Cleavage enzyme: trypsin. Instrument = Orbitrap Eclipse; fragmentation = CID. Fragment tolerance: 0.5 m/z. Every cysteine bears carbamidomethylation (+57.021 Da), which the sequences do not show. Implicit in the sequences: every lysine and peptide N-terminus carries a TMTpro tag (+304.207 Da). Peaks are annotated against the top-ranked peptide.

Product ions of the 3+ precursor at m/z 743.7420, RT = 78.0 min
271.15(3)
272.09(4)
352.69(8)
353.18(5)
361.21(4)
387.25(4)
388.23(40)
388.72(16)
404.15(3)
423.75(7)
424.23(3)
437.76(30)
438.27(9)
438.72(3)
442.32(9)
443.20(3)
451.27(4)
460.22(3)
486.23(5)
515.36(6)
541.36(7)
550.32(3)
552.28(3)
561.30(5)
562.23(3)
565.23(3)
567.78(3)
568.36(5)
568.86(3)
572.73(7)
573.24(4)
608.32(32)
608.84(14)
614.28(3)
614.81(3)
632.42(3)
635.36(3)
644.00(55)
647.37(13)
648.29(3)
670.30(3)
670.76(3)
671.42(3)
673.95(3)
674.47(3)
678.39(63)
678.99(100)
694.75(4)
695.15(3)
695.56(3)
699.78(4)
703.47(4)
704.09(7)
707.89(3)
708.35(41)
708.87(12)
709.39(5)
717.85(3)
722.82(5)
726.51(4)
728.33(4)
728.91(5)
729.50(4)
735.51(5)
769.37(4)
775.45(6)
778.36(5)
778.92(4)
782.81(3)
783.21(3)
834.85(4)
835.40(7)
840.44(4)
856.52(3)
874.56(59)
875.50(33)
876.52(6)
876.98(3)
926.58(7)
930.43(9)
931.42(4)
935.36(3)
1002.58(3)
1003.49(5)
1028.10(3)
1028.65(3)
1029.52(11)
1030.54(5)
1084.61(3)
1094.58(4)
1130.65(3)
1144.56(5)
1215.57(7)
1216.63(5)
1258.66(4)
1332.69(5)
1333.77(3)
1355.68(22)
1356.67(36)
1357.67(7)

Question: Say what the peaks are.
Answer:
361.21  y(2)
460.22  y(3)
561.30  y(4)
674.47  y(5)
1002.58  y(8)
1130.65  y(9)
1258.66  y(11)
1355.68  y(12)
678.39  y(12)++
442.32  b(1)
352.69  b(3)++
775.45  b(4)
388.23  b(4)++
874.56  b(5)
437.76  b(5)++
1028.65  b(7)
443.20  b(1) isotope
875.50  b(5) isotope

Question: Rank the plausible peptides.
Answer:
1. HVYAVPGAQNDVLTVWR (0.99)

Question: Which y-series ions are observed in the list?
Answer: y2, y3, y4, y5, y8, y9, y11 and y12.

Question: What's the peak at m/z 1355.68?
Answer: Ion y(12) is the peak at m/z 1355.68: the last 12 residues (PGAQNDVLTVWR), charge 1+.

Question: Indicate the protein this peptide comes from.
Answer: Alkaline phosphodiesterase I / Nucleotide pyrophosphatase (KY5_5980, A0A291QHG6), residues 301 to 317.